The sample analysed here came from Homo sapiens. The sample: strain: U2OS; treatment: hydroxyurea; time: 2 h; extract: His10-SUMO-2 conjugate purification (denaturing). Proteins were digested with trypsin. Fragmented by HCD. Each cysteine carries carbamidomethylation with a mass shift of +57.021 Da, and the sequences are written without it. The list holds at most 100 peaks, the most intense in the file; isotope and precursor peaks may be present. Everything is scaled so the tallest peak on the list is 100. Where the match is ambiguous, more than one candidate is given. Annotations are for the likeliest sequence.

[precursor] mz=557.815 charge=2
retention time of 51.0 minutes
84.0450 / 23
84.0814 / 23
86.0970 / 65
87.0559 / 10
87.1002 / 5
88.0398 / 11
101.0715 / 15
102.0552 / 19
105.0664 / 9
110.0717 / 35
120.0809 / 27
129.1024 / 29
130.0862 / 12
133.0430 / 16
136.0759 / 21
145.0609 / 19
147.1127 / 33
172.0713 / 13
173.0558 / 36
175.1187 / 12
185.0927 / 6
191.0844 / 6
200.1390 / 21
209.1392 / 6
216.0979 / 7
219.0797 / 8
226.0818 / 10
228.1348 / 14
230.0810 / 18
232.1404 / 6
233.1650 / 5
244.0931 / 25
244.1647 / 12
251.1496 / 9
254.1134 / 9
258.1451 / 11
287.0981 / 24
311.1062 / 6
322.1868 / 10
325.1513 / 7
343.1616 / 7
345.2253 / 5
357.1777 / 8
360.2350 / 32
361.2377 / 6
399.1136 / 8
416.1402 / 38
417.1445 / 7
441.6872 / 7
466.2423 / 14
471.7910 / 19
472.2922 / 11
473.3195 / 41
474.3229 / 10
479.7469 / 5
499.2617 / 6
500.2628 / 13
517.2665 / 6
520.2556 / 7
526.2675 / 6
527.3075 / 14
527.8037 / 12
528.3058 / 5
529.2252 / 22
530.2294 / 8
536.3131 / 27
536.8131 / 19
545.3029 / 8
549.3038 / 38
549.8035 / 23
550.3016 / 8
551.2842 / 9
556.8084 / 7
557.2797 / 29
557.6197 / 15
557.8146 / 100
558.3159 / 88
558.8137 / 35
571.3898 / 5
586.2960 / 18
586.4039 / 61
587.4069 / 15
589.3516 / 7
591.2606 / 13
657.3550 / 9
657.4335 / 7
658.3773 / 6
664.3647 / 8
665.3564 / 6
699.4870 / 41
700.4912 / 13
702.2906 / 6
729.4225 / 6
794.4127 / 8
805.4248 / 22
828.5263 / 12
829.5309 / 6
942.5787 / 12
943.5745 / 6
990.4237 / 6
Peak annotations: 147.1127 [y1+ +K], 360.2350 [y3+ +GR], 473.3195 [y4+ +L], 586.4039 [y5+ +L], 699.4870 [y6+ +L], 828.5263 [y7+ +E], 942.5787 [y8+ +N], 471.7910 [y8++], 173.0558 [b1+ +[Carbamyl]-E], 287.0981 [b2+ +N], 416.1402 [b3+ +E], 529.2252 [b4+ +L], 129.1024 [y1-H2O+], 130.0862 [y1-NH3+], 399.1136 [b3-NH3+], 145.0609 [a1+], 549.3038 [parent-NH3++], 557.8146 [parent++], 216.0979 [internal-NE-CO], 226.0818 [internal-NE-H2O], 244.0931 [internal-NE], 357.1777 [internal-NEL], 84.0450 [immonium E-H2O], 84.0814 [immonium K-NH3], 86.0970 [immonium L/I], 87.0559 [immonium N], 102.0552 [immonium E], 87.1002 [immonium L/I isotope], 361.2377 [y3+ isotope], 417.1445 [b3+ isotope], 472.2922 [y8++ isotope], 474.3229 [y4+ isotope], 530.2294 [b4+ isotope], 549.8035 [parent-NH3++ isotope], 550.3016 [parent-NH3++ 2nd isotope], 558.3159 [parent++ isotope], 558.8137 [parent++ 2nd isotope], 587.4069 [y5+ isotope], 700.4912 [y6+ isotope], 829.5309 [y7+ isotope], 943.5745 [y8+ isotope]
Peptide: [Carbamyl]-ENELLLGRK (very high, 99%)
Modifications: carbamylation on the N-terminus
Protein's organism: Homo sapiens
Residues whose order the peaks leave open: G7-R8